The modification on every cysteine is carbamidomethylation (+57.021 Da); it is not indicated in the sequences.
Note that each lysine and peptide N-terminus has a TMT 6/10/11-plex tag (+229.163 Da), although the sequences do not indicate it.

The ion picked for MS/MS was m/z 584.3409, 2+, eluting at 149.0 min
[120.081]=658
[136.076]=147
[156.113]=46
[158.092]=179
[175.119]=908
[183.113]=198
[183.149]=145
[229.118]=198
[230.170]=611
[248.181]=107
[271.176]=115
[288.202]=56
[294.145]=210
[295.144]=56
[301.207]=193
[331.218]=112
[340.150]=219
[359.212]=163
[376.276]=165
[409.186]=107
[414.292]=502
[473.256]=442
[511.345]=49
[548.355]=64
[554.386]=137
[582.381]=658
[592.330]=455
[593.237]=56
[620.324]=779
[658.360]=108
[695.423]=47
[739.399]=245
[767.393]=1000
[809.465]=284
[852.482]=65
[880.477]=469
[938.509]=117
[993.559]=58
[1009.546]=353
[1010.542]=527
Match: ENFFLLR
Confidence in the match: likely
Runners-up: ENFFILR (long shot)
These differ only by I and L, which have the same mass.
Ion assignments, taking the likeliest candidate: y1+ (175.119) | y2+ (288.202) | y4+ (548.355) | y5+ (695.423) | y6+ (809.465) | b1+ (359.212) | b2+ (473.256) | b3+ (620.324) | b4+ (767.393) | b5+ (880.477) | b6+ (993.559) | y1-NH3+ (158.092) | y2-NH3+ (271.176) | a1+ (331.218) | a3+ (592.330) | a4+ (739.399) | a5+ (852.482) | internal-FF (295.144) | internal-NFF (409.186) | imm(F) (120.081) | cleaved tag (230.170)

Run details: Taxonomy: Homo sapiens. The sample: material: lung tissue; clinical group: never-smoker lung adenocarcinoma without EGFR or ALK alteration; extract: tryptic peptides, high-pH reversed-phase fraction, global proteome; fraction: 12. The proteins had been digested by trypsin. Peptides were fragmented with HCD and the spectra were recorded on Q Exactive.